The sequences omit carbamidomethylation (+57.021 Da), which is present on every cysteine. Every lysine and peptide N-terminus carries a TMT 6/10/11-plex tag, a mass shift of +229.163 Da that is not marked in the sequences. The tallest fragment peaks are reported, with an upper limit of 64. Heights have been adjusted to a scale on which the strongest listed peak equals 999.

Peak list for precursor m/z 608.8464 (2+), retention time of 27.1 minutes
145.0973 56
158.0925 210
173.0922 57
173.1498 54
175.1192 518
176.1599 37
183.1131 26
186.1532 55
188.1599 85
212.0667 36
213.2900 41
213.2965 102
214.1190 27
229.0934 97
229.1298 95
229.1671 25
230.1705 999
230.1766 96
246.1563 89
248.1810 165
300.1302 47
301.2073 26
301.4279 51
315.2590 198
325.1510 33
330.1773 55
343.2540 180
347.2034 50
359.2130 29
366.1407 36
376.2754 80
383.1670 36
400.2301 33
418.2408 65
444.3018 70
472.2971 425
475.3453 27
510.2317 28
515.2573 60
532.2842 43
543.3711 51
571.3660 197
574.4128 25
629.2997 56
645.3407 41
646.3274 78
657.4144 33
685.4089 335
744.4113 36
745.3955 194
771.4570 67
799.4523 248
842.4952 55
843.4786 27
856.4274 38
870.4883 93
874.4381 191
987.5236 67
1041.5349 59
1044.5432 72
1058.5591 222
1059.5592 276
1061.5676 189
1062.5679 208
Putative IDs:
  IEVNNATAR | very high, 99%
PTMs: only the fixed ones; Theoretical neutral mass: 1215.6774 Da; Precursor error: +0.7 ppm; Intensity explained: 69%; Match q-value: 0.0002; Precursor neutral mass: 1215.678 Da
Peaks accounted for: 145.0973 [AT-CO internal], 158.0925 [y1-NH3], 173.0922 [AT internal], 175.1192 [y1], 214.1190 [VN internal], 229.0934 [NN internal], 229.1298 [y2-NH3], 230.1705 [intact tag], 246.1563 [y2], 300.1302 [NNA internal], 315.2590 [a1], 330.1773 [y3-NH3], 343.2540 [b1], 347.2034 [y3], 400.2301 [y4-H2O], 418.2408 [y4], 444.3018 [a2], 472.2971 [b2], 515.2573 [y5-NH3], 532.2842 [y5], 543.3711 [a3], 571.3660 [b3], 629.2997 [y6-NH3], 646.3274 [y6], 657.4144 [a4], 685.4089 [b4], 745.3955 [y7], 771.4570 [a5], 799.4523 [b5], 842.4952 [a6], 856.4274 [y8-H2O], 870.4883 [b6], 874.4381 [y8]

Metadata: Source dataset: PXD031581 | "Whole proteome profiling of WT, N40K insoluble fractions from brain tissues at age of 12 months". Sample: Mus musculus. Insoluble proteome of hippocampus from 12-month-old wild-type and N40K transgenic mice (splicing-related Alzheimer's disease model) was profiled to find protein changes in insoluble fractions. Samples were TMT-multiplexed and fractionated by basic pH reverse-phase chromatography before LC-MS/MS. Experimental condition: run type: fraction series; material: hippocampus; time: 12 months of age; extract: RIPA-insoluble fraction (8 M urea, 2% SDS); tmt mix: wild type and N40K transgenic; fraction: 36. Protein digestion was performed with trypsin. Spectra were acquired by HCD fragmentation; the instrument was Q Exactive HF.